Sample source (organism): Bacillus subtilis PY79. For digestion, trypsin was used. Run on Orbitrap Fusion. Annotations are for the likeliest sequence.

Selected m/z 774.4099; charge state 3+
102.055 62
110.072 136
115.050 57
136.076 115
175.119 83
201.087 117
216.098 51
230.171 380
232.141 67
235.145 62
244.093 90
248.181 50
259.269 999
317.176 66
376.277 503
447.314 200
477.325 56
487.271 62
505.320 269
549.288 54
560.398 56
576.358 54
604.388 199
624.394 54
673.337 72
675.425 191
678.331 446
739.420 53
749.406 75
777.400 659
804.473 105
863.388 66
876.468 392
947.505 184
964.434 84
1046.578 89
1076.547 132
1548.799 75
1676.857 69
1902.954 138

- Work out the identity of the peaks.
  376.277: y_1, 505.320: y_2, 604.388: y_3, 675.425: y_4, 549.288: b_3, 678.331: b_4, 777.400: b_5, 876.468: b_6, 947.505: b_7, 1076.547: b_8, 1902.954: y_16-NH3, 749.406: a_5, 201.087: int(AE), 216.098: int(EN-CO), 244.093: int(EN), 102.055: Imm-E, 230.171: intact tag

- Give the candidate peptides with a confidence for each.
  (+229.16)-N(+0.98)GFEVVAEAENGAQAVEK(+229.16)
Confidence: very likely
Competing matches: -

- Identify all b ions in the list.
  b3, b4, b5, b6, b7 and b8.

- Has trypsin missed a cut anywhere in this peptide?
  No, none.

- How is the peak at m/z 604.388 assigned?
  Assignment for m/z 604.388: y_3, i.e. the last 3 residues (VEK), charge 1+.